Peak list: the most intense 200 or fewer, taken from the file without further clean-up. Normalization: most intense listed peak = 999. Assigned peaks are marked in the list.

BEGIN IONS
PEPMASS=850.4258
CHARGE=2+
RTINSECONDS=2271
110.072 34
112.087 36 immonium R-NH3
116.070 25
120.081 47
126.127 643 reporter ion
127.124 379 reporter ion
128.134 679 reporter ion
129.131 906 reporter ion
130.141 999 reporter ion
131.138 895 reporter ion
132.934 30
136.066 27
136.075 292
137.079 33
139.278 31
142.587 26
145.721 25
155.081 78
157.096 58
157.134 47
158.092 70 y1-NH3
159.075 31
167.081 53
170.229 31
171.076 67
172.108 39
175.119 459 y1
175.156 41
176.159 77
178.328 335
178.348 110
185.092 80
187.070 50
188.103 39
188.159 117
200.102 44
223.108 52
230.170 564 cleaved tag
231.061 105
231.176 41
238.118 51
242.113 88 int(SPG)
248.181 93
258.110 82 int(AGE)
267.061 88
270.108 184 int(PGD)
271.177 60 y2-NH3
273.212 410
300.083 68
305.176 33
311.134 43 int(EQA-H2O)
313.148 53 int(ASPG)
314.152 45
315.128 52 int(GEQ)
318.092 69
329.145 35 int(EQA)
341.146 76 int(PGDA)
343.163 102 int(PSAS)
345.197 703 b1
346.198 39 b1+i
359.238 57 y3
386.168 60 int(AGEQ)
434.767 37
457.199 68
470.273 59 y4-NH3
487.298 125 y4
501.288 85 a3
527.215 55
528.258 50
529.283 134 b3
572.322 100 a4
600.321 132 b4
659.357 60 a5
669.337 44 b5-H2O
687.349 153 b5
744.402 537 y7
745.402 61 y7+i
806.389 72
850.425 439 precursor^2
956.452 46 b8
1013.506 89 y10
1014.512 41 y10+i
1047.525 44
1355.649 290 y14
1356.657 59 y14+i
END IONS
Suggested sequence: [+229.1629]-DPSASPGDAGEQAIR
Confidence: very strong, 99%
Competing matches: none in contention
PTMs: a TMT 6/10/11-plex tag on the N-terminus
Formula: C67[13C]4H115N20[15N]O27
Monoisotopic mass: 1698.8376 Da
Precursor mass error: -0.3 ppm
Share of listed intensity explained: 75%
Bonds covered: 8 of 14
Protein: Vinculin (VCL, P18206)
Taxon: Homo sapiens
Measured neutral mass: 1698.837 Da

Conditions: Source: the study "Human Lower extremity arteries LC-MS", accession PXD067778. The specimen is from Homo sapiens. The sample: material: lower extremity artery. Peptides were produced with trypsin as the protease. Recorded with HCD fragmentation (instrument: TripleTOF 5600).